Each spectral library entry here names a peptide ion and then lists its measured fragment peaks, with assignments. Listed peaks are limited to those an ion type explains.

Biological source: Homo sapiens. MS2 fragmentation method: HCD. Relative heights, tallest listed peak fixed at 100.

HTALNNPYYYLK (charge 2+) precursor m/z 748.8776
110.072 100 imm(H)
129.102 33 y1-H2O
130.086 17 y1-NH3
136.076 53 imm(Y)
147.113 27 y1
185.129 4 int. AL
211.119 9 a2
239.114 56 b2
242.186 8 y2-H2O
260.197 18 y2
299.171 42 int. ALN
374.689 13 b7++
423.262 17 y3
456.222 9 b8++
586.315 11 y4
633.308 4 b6-H2O
651.320 17 b6
739.874 37 precursor-H2O++
846.439 22 y6
893.426 13 b8-H2O
911.438 16 b8
960.490 9 y7
1056.488 11 b9-H2O
1074.511 28 b9
1187.605 5 y9
1219.565 4 b10-H2O
1237.563 5 b10
1258.640 22 y10
1359.687 15 y11
Certainty: very strong, 99%

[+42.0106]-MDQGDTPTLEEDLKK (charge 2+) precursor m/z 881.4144
129.103 12 y1-H2O
130.087 2 y1-NH3
146.064 10 a1
147.113 10 y1
174.059 20 b1
217.082 3 int. DT
244.094 43 int. DQ
274.104 7 int. GDT
275.209 10 y2
289.086 18 b2
301.115 13 int. DQG
388.292 8 y3
402.163 4 int. QGDT
416.142 21 int. DQGD
441.235 5 int. PTLE
474.167 17 b4
503.323 11 y4
536.799 8 y9++
578.318 3 y10-H2O++
587.325 9 y10++
589.194 5 b5
632.363 18 y5
672.233 3 b6-H2O
673.220 5 b6-NH3
673.345 6 y12++
685.304 13 int. PTLEED
690.241 29 b6
728.370 6 y13-H2O++
728.868 19 y13-NH3++
737.376 9 y13++
743.393 4 y6-H2O
761.405 19 y6
785.885 5 y14-H2O++
786.371 5 y14-NH3++
794.893 12 y14++
870.326 2 b8-H2O
872.414 14 precursor-H2O++
874.493 10 y7
975.536 7 y8
1054.591 7 y9-H2O
1072.591 100 y9
1155.625 4 y10-H2O
1173.641 31 y10
1288.660 15 y11
1327.677 6 y12-H2O
1345.689 41 y12
1456.717 4 y13-NH3
Certainty: very strong, 99%